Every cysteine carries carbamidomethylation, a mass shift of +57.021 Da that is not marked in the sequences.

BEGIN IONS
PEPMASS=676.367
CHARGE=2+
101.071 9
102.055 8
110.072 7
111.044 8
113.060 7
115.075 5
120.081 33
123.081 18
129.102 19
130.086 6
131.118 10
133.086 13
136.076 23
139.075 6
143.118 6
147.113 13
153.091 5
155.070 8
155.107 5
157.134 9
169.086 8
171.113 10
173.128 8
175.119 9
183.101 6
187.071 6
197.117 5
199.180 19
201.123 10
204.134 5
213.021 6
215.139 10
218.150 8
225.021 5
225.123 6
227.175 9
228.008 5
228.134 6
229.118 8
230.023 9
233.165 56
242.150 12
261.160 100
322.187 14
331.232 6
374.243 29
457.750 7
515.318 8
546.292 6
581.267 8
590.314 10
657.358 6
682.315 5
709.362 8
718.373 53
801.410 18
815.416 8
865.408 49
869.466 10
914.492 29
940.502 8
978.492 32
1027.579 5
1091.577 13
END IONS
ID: IFIIM(ox)GASGDLAK, firm, 99%
PTMs: oxidation on M5; Chemical formula: C61H102N14O18S; Cleavages seen: 8 of 12; Organism: Homo sapiens; Observed mass: 1350.719 Da; Residues the ladder does not order: I1-F2, G6-A7, S8-D10
Ion assignments: 261.160 b2 | 233.165 a2 | 718.373 y8 | 865.408 y9 | 120.081 immonium F | 978.492 y10 | 374.243 b3 | 914.492 y10-CH4SO | 199.180 internal II-CO | 129.102 y1-H2O | 801.410 y9-CH4SO | 147.113 y1 | 1091.577 y11 | 590.314 y6 | 201.123 y2-NH3 | 227.175 internal II | 218.150 y2 | 229.118 internal DL | 331.232 y3 | 130.086 y1-NH3 | 546.292 y11^2 | 1027.579 y11-CH4SO

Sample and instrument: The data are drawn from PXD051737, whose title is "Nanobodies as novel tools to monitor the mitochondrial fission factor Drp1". Organism(s): Homo sapiens. Proteins were digested with trypsin. Data acquired on Q Exactive HF. Processing: isotope clusters collapsed and converted to charge 1; other peaks left as measured.